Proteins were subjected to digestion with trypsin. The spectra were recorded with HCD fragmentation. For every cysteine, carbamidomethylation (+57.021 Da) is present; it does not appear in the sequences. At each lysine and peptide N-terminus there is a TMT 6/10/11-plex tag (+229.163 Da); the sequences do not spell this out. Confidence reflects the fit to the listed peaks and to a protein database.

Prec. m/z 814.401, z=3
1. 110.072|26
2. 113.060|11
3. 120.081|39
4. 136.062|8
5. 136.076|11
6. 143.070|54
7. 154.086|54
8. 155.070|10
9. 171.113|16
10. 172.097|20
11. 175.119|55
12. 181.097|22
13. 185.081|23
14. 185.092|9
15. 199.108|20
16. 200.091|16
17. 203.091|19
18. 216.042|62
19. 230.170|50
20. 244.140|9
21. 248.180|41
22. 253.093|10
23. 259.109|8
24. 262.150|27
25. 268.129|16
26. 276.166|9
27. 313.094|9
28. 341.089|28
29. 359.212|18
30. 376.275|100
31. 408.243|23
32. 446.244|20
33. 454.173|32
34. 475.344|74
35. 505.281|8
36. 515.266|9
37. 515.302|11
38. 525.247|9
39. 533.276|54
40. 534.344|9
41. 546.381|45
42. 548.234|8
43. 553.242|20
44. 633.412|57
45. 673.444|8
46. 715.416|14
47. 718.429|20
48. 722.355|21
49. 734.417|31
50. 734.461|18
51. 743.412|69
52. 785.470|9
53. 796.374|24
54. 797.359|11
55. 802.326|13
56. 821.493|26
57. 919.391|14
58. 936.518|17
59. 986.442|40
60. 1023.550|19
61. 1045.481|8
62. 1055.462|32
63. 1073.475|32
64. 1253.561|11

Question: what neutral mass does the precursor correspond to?
Subtract 1.00728 from the m/z and multiply the result by 3: 2440.181 Da.

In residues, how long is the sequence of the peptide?
The peptide has 18 residues.

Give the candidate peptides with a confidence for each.
ESSPLY[Phospho]SPTFSDSTSAVK
Match confidence: confident
Alternative assignments: none

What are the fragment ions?
imm. F 120.08; imm. Y 136.08; internal-AV 171.11; internal-PT-H2O 181.10; internal-SP 185.09; internal-PT 199.11; imm. Y(ph) 216.04; whole tag 230.17; b1+ 359.21; y1+ 376.28; b2+ 446.24; internal-PLY[Phospho] 454.17; y2+ 475.34; a3+ 505.28; b3-H2O+ 515.27; b3+ 533.28; y3+ 546.38; internal-PTFSD 548.23; y4+ 633.41; a5+ 715.42; y5+ 734.46; b5+ 743.41; y6+ 821.49; y7+ 936.52; b6+ 986.44; y8+ 1023.55; a7+ 1045.48; b7-H2O+ 1055.46; b7+ 1073.48; b9-H2O+ 1253.56

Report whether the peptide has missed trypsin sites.
No missed cleavages.

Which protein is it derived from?
Microtubule-associated protein 1B (MAP1B, P46821), residues 1791 to 1808.